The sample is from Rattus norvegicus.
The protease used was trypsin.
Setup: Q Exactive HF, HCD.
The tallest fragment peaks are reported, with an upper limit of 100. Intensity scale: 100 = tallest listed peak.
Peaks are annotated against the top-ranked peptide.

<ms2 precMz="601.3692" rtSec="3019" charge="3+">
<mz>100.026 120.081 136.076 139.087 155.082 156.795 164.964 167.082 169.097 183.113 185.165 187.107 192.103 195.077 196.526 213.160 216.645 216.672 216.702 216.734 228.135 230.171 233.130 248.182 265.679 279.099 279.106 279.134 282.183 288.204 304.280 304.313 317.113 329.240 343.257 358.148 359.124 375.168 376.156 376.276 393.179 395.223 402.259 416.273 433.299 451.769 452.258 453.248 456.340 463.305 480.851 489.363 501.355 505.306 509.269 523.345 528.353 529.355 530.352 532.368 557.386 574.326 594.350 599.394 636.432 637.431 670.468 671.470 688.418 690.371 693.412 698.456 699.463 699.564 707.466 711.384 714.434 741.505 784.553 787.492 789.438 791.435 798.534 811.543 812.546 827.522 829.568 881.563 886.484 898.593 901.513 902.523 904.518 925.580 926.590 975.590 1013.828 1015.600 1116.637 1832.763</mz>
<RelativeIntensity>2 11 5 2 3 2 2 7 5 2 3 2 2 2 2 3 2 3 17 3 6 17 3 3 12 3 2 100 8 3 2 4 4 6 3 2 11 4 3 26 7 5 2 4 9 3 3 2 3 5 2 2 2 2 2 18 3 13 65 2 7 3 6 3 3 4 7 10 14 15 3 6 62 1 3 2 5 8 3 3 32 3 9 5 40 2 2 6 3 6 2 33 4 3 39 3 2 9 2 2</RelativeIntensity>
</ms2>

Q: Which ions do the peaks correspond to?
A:
ion	m/z
y1 +K[TMT6plex]	376.276
y2 +G	433.299
y3 +P	530.352
y3++	265.679
y5 +SA	688.418
y6 +V	787.492
b4	690.371
b5 +V	789.438
b6 +L	902.523
b7 +L	1015.600
y2-NH3	416.273
whole tag	230.171

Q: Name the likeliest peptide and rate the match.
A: [TMT6plex]-MLSEVLLVSAPGK[TMT6plex] (confidence 99%)

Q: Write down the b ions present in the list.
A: b4, b5, b6 and b7.

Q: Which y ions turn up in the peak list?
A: y1, y2, y3, y5 and y6.

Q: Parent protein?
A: Mevalonate kinase (Mvk, P17256), residues 1 to 13.

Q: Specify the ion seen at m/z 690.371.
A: Peak m/z 690.371 -> b4: the first 4 residues (MLSE), charge 1+.